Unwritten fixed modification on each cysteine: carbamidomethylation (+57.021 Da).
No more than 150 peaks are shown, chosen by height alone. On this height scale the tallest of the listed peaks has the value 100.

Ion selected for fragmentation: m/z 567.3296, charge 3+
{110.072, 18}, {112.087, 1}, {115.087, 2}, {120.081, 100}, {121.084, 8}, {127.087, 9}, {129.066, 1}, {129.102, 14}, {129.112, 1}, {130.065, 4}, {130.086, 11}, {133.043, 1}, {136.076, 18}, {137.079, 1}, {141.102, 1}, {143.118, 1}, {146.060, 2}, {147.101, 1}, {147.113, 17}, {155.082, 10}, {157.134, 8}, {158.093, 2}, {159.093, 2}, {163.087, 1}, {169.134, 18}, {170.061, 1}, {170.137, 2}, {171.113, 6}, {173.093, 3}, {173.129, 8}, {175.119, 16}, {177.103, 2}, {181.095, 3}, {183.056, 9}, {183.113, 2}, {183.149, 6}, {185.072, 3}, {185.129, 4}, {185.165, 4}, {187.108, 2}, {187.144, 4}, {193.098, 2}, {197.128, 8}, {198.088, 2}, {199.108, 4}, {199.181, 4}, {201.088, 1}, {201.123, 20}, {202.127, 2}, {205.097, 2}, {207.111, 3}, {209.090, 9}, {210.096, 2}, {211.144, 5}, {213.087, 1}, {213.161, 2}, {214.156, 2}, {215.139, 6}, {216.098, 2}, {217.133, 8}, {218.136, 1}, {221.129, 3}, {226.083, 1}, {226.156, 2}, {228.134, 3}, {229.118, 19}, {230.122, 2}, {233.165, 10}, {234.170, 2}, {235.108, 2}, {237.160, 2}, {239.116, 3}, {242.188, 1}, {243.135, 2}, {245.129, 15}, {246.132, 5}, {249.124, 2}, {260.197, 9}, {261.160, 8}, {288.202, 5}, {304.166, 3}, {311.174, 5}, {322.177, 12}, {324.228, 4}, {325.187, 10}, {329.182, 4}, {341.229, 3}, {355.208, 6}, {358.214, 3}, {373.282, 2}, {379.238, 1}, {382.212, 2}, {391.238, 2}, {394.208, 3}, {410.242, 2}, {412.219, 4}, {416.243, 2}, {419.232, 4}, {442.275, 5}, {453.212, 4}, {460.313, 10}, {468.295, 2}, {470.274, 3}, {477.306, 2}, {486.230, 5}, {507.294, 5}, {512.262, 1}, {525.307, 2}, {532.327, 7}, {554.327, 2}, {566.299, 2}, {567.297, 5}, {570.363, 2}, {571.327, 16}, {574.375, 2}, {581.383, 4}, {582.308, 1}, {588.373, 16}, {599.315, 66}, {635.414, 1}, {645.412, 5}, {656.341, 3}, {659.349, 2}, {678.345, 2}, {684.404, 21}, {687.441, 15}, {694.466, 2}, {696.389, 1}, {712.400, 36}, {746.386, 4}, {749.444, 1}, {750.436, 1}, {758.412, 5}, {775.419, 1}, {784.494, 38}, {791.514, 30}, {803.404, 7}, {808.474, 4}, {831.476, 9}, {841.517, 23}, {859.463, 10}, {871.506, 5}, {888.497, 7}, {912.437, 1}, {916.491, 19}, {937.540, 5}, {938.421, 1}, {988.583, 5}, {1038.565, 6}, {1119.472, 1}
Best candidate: IAREEIFGPVQSILK (0.99)
Chemical formula: C78H130N20O22
Precursor mass error: +0.1 ppm
Explained intensity: 61%
Backbone bonds with an ion: 13 of 14
Measured neutral mass: 1698.967 Da
Residues whose order the peaks leave open: I1-A2
Annotated peaks: 147.113 [y1], 260.197 [y2], 373.282 [y3], 187.144 [y3(2+)], 460.313 [y4], 588.373 [y5], 687.441 [y6], 784.494 [y7], 841.517 [y8], 988.583 [y9], 185.129 [b2], 341.229 [b3], 470.274 [b4], 599.315 [b5], 712.400 [b6], 859.463 [b7], 916.491 [b8], 129.102 [y1-H2O], 130.086 [y1-NH3], 242.188 [y2-H2O], 570.363 [y5-H2O], 157.134 [a2], 442.275 [a4], 684.404 [a6], 831.476 [a7], 888.497 [a8], 127.087 [internal GP-CO], 155.082 [internal GP], 169.134 [internal PV-CO], 173.129 [internal SI-CO], 177.103 [internal FG-CO], 183.113 [internal SI-H2O], 197.128 [internal PV], 198.088 [internal QS-H2O], 201.123 [internal SI], 205.097 [internal FG], 215.139 [internal EI-CO], 216.098 [internal QS], 228.134 [internal VQ], 233.165 [internal IF-CO], 243.135 [internal EI], 261.160 [internal IF], 311.174 [internal QSI-H2O], 325.187 [internal PVQ], 329.182 [internal QSI], 382.212 [internal GPVQ], 412.219 [internal PVQS], 486.230 [internal AREE], 525.307 [internal PVQSI], 112.087 [immonium R-NH3], 120.081 [immonium F], 121.084 [immonium F 13C], 170.137 [internal PV-CO 13C], 202.127 [internal SI 13C], 234.170 [internal IF-CO 13C]

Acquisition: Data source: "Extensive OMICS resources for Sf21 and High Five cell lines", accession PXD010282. Organisms in this study: Spodoptera frugiperda and Trichoplusia ni. Experimental condition: strain: Sf21; material: cells; extract: tryptic peptides, high pH reversed-phase prefractionated; method: MaxQuant Andromeda peak list, HCD FTMS. Digested with trypsin. Note that fragments of known charge are reported as if singly charged.